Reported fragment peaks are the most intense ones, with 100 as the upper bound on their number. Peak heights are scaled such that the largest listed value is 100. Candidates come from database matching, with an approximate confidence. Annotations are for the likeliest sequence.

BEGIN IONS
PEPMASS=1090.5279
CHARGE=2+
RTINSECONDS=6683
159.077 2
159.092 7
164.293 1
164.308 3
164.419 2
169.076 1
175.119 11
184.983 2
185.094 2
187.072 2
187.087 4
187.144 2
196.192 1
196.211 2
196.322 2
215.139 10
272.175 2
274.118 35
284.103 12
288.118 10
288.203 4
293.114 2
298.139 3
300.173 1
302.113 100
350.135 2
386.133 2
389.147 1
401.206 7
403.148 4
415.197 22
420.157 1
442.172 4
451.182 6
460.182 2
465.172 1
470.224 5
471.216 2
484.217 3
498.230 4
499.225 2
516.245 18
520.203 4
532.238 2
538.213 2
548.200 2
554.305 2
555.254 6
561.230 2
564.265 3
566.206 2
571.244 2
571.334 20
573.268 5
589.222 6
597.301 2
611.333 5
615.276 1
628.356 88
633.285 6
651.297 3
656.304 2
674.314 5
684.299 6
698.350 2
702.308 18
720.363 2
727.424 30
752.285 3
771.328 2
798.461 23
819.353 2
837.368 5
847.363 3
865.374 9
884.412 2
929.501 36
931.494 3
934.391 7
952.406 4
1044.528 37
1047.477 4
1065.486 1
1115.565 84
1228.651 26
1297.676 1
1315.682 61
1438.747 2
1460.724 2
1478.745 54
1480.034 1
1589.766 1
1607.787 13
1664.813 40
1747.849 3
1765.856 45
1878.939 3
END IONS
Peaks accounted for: 302.113 is b2, 628.356 is y5, 1115.565 is y10, 1315.682 is y12, 1478.745 is y13, 1765.856 is y16, 1664.813 is y15, 1044.528 is y9, 929.501 is y8, 274.118 is a2, 727.424 is y6, 1228.651 is y11, 798.461 is y7, 415.197 is b3, 571.334 is y4, 702.308 is b6, 516.245 is b4, 1607.787 is y14, 284.103 is b2-H2O, 175.119 is y1, 288.118 is int TGE, 215.139 is int IT, 865.374 is b7, 159.092 is Imm-W, 934.391 is b8-H2O, 401.206 is int ITGE, 555.254 is b5-H2O, 684.299 is b6-H2O, 451.182 is int TGEY, 674.314 is a6, 611.333 is y5-NH3, 573.268 is b5, 498.230 is b4-H2O, 288.203 is y2, 952.406 is b8, 1047.477 is b9-H2O, 1878.939 is y17, 847.363 is b7-H2O, 1747.849 is y16-H2O, 293.114 is int EY, 159.077 is int TG, 272.175 is int WI-CO, 187.144 is int IT-CO, 350.135 is int GEY, 554.305 is y4-NH3, 1460.724 is y13-H2O, 187.072 is int GE, 300.173 is int WI, 389.147 is int ADMA, 1297.676 is y12-H2O, 1589.766 is y14-H2O, 1065.486 is b9
Likeliest peptide: DWITGEYSIADMAVGPWLR (confidence 99%)
Modifications: none | Formula: C100H146N24O29S | Error: +0.2 ppm | Intensity explained: 89% | Precursor neutral mass: 2179.041 Da | Stretches of unproven order: D1-W2, P16-W17

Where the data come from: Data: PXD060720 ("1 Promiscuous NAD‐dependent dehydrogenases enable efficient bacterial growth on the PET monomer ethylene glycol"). The sample under study is from Paracoccus denitrificans SD1. The sample: material: cells. The peptides come from proteins digested with trypsin. Which instrument and fragmentation? Orbitrap Exploris 480 and HCD.